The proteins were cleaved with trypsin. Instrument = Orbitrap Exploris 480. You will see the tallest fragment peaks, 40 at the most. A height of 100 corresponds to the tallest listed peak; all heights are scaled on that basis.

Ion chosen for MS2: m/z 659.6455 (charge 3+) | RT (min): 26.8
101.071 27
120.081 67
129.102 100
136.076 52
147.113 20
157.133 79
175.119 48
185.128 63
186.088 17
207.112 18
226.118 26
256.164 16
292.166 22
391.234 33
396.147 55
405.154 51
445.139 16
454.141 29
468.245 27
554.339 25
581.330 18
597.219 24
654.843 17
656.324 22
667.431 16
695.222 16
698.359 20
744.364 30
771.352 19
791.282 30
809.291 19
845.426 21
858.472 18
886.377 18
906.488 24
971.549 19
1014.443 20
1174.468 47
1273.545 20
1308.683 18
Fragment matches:
| m/z | ion |
|---|---|
| 175.119 | y1 |
| 656.324 | y5 |
| 771.352 | y6 |
| 886.377 | y7 |
| 1014.443 | y8 |
| 1174.468 | y9 |
| 1273.545 | y10 |
| 185.128 | b2 |
| 157.133 | a2 |
| 101.071 | imm. Q |
| 120.081 | imm. F |
Assignment: ALLSFTAVC(+57.02)QDDGTWHR
Estimated probability: 0.99
PTMs: carbamidomethylation on C9 | Precursor mass error: -3.2 ppm | Intensity explained: 35% | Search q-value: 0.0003 | Observed mass: 1975.915 Da